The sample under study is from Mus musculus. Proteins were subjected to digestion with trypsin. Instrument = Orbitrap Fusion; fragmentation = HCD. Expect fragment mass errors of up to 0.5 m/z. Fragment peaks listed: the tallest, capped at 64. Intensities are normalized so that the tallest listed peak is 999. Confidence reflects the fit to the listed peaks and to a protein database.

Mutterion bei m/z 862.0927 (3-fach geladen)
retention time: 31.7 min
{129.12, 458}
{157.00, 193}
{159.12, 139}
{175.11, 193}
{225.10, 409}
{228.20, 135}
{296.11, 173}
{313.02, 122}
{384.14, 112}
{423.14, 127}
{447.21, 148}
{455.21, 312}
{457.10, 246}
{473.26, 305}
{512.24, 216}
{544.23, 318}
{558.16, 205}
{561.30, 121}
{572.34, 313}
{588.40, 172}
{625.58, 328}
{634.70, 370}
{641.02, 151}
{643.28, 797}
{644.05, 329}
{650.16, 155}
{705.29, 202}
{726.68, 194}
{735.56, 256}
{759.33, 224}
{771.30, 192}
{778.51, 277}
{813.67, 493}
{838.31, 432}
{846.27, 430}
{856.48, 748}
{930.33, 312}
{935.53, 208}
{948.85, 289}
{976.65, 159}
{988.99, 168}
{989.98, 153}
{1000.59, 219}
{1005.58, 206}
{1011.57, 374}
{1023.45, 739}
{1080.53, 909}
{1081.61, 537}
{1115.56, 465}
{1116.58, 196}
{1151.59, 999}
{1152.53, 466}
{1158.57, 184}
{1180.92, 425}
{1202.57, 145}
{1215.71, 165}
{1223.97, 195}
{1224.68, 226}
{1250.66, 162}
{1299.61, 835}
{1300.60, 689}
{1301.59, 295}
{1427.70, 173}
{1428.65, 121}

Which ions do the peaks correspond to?
* 175.11 = y1 +R
* 561.30 = y5
* 759.33 = y7 +PT
* 846.27 = y8 +S
* 1115.56 = y11 +PAT
* 1202.57 = y12 +S
* 1299.61 = y13 +P
* 650.16 = y13 2+
* 1427.70 = y14 +Q
* 778.51 = y15 2+ +K
* 1000.59 = y19 2+
* 1180.92 = y23 2+
* 1223.97 = y24 2+ +S
* 225.10 = b2 +HS
* 296.11 = b3 +A
* 643.28 = b12 2+
* 735.56 = b14 2+ +PS
* 447.21 = y4-NH3
* 544.23 = y5-NH3
* 705.29 = y14-H2O 2+
* 856.48 = precursor-H2O 3+
* 1116.58 = y11 isotope
* 1300.60 = y13 isotope
* 1428.65 = y14 isotope

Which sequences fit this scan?
HSATSTMLTVKQPSPATSPTPSSDR
Probability correct: 0.99

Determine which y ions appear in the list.
y1, y5, y7, y8, y11, y12, y13, y14, y15, y19, y23 and y24.

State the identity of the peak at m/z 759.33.
The ion at m/z 759.33 is y7, corresponding to the last 7 residues (PTPSSDR), charge 1+.

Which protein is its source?
Neuron navigator 3 (Nav3, Q80TN7), residues 341 to 365.